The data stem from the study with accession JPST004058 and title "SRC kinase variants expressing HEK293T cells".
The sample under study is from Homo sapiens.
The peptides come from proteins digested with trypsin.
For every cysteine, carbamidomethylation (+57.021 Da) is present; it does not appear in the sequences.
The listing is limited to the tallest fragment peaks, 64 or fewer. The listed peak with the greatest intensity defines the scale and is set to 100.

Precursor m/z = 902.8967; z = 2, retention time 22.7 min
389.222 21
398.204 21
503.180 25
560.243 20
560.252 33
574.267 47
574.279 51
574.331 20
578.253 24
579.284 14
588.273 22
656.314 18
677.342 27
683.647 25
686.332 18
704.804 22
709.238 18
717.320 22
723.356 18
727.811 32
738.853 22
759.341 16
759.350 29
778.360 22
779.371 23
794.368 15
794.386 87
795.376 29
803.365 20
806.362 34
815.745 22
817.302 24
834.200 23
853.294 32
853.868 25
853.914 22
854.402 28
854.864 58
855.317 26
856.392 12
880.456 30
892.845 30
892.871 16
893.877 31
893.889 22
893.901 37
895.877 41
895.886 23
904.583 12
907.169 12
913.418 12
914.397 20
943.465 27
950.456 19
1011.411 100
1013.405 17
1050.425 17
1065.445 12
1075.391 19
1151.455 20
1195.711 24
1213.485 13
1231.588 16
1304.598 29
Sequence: QGPGGPTQAPPY(+79.97)PGMNR [fairly confident]
Chemical formula: C74H114N23O26PS | Precursor error: +1.4 ppm | Matched intensity: 24% | Cleavages seen: 5 of 16 | From protein: AT-rich interactive domain-containing protein 1B (ARID1B, Q8NFD5) | Residues: 1549-1565 | Protein's organism: Homo sapiens
Peak identities: 398.20 (internal-PTQA), 574.28 (y5), 578.25 (b7-NH3), 704.80 (y12²⁺), 723.36 (b8), 794.39 (b9), 817.30 (y6), 853.91 (p-H3PO4²⁺), 893.89 (p-H2O²⁺), 1011.41 (y8), 1213.49 (b12-H2O)